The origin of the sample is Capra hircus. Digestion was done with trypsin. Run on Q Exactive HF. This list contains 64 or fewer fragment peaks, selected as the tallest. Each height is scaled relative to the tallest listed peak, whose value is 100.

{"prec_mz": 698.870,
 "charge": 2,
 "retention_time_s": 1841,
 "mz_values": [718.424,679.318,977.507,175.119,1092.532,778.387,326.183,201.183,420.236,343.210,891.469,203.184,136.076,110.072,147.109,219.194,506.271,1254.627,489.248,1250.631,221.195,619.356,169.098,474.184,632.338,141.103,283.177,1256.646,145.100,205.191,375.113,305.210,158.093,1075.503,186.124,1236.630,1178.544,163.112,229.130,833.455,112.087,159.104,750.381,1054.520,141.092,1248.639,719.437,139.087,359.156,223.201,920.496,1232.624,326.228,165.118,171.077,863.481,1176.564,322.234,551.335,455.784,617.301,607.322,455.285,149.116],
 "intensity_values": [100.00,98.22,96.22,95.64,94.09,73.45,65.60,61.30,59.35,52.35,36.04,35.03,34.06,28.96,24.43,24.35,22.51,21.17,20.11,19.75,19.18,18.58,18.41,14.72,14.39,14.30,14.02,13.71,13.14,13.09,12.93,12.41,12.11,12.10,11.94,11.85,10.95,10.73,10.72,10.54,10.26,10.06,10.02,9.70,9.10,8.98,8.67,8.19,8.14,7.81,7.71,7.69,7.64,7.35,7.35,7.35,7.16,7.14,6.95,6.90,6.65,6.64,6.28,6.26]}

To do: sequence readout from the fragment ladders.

The precursor is at m/z 698.870, its charge is 2+, and its neutral mass is 1395.725 Da.

y series, C-terminal end first, starting from the mass of water plus a proton (19.018):
y1 175.119: +156.101 = R
y3 343.210: +168.091 = possibly A + P
y4 506.271: +163.061 = Y
y5 619.356: +113.085 = L/I
y6 718.424: +99.068 = V
y7 833.455: +115.031 = D
y8 920.496: +87.041 = S
y9 977.507: +57.011 = G
Delta mass, final y ion to intact peptide (MH+): 419.23 = D with the terminal +304.21

The b-ion series, read from the N-terminus, with a start of 1.007 (one proton):
b1 420.236: +419.229 = D with the terminal +304.21
b 679.318: +259.082 = possibly C(+57.02) + V, or M + Q
b 778.387: +99.069 = V
b 891.469: +113.082 = L/I
b 1054.520: +163.051 = Y
Between the last b ion and the whole peptide (MH+ - H2O): 324.20 = a gap, not read here

What the steps support is [+304.2054]-DGSDVLY[168.091 Da]R; they leave the rest open. L = Leu or Ile.

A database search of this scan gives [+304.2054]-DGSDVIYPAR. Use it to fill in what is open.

168.091 = PA (calculated 168.090)
Its calculated mass is 1395.730 Da, and the precursor gives 1395.725.

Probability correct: 99%
Identified fragments: 112.087 is Imm-R-NH3, 136.076 is Imm-Y, 141.103 is PA-CO internal, 158.093 is y1-NH3, 169.098 is PA internal, 175.119 is y1, 229.130 is y2-NH3, 305.210 is cleaved tag, 326.183 is y3-NH3, 343.210 is y3, 359.156 is GSDV internal, 420.236 is b1, 489.248 is y9²⁺, 506.271 is y4, 619.356 is y5, 679.318 is b4, 718.424 is y6, 778.387 is b5, 833.455 is y7, 863.481 is a6, 891.469 is b6, 920.496 is y8, 977.507 is y9, 1054.520 is b7